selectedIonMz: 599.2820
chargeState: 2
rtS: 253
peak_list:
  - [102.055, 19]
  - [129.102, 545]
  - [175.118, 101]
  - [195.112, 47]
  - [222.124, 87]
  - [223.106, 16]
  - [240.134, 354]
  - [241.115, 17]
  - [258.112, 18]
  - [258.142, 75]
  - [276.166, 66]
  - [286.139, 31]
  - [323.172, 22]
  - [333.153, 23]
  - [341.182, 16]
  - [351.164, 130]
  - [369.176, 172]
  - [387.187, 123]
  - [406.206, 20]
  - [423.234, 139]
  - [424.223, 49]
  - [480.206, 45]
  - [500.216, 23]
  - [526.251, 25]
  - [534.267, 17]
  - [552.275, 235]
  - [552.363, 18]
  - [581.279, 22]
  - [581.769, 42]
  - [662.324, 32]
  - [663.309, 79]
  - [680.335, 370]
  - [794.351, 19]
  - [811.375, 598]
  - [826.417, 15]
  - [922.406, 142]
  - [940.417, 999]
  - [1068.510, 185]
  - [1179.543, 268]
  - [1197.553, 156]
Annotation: y1 = 175.118, y2 = 276.166, y3 = 423.234, y4 = 552.275, y5 = 680.335, y6 = 811.375, y7 = 940.417, y8 = 1068.510, b2 = 258.142, b3 = 387.187, y3-NH3 = 406.206, y4-H2O = 534.267, y5-H2O = 662.324, y5-NH3 = 663.309, y6-NH3 = 794.351, y8-NH3++ = 526.251, b2-H2O = 240.134, b2-NH3 = 241.115, b3-H2O = 369.176, b4-H2O = 500.216, a1 = 102.055, precursor = 1197.553
Leading candidate: EKEMQEFTR (confidence 99%)
PTMs: none
Chemical formula: C50H80N14O18S
Precursor error: -0.1 ppm
Bonds covered: 8 of 8
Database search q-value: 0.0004
Observed mass: 1196.549 Da
Residues whose order the peaks leave open: none

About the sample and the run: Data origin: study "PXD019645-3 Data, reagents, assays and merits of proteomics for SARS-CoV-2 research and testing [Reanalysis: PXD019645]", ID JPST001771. Sample conditions: material: cells. Enzyme used for proteolysis: trypsin. Recorded on Orbitrap Fusion Lumos.